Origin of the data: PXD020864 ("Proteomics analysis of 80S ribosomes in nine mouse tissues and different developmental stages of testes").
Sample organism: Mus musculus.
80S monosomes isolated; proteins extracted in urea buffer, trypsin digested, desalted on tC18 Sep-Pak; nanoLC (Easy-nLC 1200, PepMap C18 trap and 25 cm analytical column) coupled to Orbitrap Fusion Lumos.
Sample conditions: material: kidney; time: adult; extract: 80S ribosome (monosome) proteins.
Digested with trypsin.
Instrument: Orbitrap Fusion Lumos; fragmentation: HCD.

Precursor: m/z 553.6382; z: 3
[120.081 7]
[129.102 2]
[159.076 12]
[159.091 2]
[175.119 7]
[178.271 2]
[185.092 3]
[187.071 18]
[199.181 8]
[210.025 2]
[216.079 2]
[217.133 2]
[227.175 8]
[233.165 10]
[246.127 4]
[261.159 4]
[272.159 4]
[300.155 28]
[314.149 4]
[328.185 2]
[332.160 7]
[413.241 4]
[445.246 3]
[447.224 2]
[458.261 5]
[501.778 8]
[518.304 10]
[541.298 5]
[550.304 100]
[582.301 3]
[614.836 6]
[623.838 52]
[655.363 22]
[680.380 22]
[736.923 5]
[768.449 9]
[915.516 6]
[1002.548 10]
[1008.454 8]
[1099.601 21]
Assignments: 550.304: y9^2+ | 623.838: y10^2+ | 300.155: b3 | 680.380: y11^2+ | 655.363: y5 | 1099.601: y9 | 187.071: b2 | 159.076: a2 | 233.165: int. LF-28 | 518.304: y4 | 1002.548: y8 | 768.449: y6 | 501.778: y8^2+ | 199.181: int. IL-28 | 227.175: int. IL | 332.160: int. FPS | 175.119: y1 | 120.081: F immonium | 915.516: y7 | 614.836: y10-18^2+ | 541.298: y9-18^2+ | 736.923: y12^2+ | 458.261: y7^2+ | 413.241: b4 | 261.159: int. LF | 314.149: int. FPS-18 | 272.159: a3 | 445.246: int. LFPS | 582.301: int. PSFIH | 185.092: int. PS | 328.185: y5^2+
Candidate: DAILFPSFIHSQKR, probability 0.50; else DALLFPSFIHSQKR, probability 0.50